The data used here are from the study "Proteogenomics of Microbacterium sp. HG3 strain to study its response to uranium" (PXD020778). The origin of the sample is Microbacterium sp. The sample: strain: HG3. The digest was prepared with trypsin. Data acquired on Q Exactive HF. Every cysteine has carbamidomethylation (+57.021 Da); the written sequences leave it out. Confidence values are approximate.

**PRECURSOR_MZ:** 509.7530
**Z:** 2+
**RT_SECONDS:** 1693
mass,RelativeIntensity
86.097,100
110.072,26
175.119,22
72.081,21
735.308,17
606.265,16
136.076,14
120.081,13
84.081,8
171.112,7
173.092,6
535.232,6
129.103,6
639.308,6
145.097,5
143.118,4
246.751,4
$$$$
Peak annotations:
- y1 +R, 175.119
- y4 +ACE, 535.232
- y5 +A, 606.265
- y6 +E, 735.308
- b2 +LG, 171.112
- a2, 143.118
- immonium L/I, 86.097
First choice: LGLEAACER (99%)
Molecular formula: C41H71N13O15S
Calculated mass: 1017.4913 Da
Precursor mass error: +0.1 ppm
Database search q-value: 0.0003
Observed mass: 1017.491 Da
Order not fixed by the main ion series: L1-G2, A6-E8